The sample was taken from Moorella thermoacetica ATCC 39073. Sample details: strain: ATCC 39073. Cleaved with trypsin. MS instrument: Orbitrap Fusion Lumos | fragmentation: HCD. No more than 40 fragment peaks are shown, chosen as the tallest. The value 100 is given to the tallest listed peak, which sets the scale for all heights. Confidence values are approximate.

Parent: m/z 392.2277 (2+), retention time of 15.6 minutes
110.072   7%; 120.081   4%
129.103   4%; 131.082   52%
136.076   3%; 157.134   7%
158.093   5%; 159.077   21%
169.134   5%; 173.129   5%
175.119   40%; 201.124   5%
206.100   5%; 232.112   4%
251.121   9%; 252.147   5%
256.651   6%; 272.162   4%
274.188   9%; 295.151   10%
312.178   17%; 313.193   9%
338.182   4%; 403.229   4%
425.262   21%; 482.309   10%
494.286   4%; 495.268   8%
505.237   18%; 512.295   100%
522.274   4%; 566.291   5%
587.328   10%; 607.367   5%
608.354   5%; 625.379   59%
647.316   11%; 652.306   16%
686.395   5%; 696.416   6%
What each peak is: y1 175.12, y2 312.18, y3 425.26, y4 512.30, y4^2 256.65, y5 625.38, y5^2 313.19, y6 696.42, b2 159.08, b3 272.16, y1-NH3 158.09, y2-NH3 295.15, y4-H2O 494.29, y4-NH3 495.27, y5-H2O 607.37, y5-NH3 608.35, a2 131.08, int(LS-CO) 173.13, int(LS) 201.12, int(SLH) 338.18, imm H 110.07
Candidate: SALSLHR
Est. probability: 99%
Modified residues: none | Molecular formula: C33H58N12O10 | Calculated monoisotopic mass: 782.4399 Da | Precursor error: +1.2 ppm | Bonds covered: 6 of 6 | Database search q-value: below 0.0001 | Neutral mass: 782.441 Da | Residues the ladder does not order: none